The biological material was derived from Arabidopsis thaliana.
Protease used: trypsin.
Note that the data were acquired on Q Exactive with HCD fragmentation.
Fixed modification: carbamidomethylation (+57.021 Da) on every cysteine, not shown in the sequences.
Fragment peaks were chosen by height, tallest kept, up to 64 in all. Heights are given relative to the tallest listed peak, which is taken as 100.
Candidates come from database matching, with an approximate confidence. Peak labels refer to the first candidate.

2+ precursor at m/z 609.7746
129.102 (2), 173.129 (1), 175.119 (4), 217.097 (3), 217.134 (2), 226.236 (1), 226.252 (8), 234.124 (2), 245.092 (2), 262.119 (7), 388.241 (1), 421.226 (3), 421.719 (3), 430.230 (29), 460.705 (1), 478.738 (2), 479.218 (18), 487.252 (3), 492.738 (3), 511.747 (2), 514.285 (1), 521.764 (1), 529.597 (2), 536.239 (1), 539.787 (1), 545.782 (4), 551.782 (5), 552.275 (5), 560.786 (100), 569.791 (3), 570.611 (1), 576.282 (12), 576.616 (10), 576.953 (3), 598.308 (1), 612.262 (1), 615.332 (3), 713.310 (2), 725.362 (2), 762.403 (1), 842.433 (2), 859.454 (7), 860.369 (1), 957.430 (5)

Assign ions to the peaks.
175.119 y1
388.241 y3
612.262 y5
713.310 y6
860.369 y7
957.430 y8
479.218 y8 2+
536.239 y9 2+
262.119 b2
514.285 y5-H3PO4
615.332 y6-H3PO4
762.403 y7-H3PO4
859.454 y8-H3PO4
430.230 y8-H3PO4 2+
487.252 y9-H3PO4 2+
245.092 b2-NH3
234.124 a2
560.786 prec-H3PO4 2+

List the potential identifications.
FNPFTGS[Phospho]GRR 0.98

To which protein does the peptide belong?
(thale cress) hypothetical protein (AT9943_LOCUS17890, A0A7G2F3Z3), residues 181 to 190 (not unique: other genes encoding it, 4).

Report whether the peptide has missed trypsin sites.
The sequence shows 1: after R9.

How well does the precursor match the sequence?
That is an error of +0.3 ppm, since the calculated m/z is 609.7744.